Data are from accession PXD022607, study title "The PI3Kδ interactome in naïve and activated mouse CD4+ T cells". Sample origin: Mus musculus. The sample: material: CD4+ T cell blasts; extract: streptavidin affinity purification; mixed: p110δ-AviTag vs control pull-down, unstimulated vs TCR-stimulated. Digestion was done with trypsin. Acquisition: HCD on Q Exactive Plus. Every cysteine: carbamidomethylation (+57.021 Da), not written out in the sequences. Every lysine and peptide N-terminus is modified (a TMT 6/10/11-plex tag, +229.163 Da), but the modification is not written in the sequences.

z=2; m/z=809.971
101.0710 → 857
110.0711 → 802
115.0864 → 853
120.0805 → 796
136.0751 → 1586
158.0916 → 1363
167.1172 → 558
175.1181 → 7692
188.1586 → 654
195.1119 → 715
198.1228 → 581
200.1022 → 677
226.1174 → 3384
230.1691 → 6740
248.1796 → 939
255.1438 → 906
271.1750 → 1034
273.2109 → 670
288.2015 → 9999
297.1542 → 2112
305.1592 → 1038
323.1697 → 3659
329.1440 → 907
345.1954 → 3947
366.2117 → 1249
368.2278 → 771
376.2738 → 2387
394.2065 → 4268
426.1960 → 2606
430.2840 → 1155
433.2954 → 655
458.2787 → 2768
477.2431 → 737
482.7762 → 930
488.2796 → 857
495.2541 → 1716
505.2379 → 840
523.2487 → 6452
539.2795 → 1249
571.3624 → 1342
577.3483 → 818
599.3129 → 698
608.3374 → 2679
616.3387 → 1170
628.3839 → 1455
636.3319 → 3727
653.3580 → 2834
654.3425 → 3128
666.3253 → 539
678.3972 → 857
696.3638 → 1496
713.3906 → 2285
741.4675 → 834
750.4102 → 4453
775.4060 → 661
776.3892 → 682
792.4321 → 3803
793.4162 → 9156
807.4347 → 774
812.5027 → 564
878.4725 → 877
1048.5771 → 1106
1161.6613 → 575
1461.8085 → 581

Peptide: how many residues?
Number of residues: 12.

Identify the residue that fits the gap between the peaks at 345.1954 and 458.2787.
Taking the difference yields 113.0833, in agreement with leucine or isoleucine (L/I), residue mass 113.0841.

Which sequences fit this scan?
DIIGLAETGSGK
Confidence: 0.99

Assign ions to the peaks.
whole tag (230.17) | b1 (345.20) | b2 (458.28) | y1 (376.27) | b4 (628.38) | b3 (571.36) | a2 (430.28) | y9 (1048.58) | y7 (878.47) | y5 (678.40) | b5 (741.47) | y4 (577.35) | y6 (807.43) | y2 (433.30) | y10 (1161.66) | b6 (812.50)

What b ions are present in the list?
b1, b2, b3, b4, b5 and b6.

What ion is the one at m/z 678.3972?
The signal at m/z 678.3972 is annotated y5: the last 5 residues (TGSGK), charge 1+.

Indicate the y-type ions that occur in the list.
y1, y2, y4, y5, y6, y7, y9 and y10.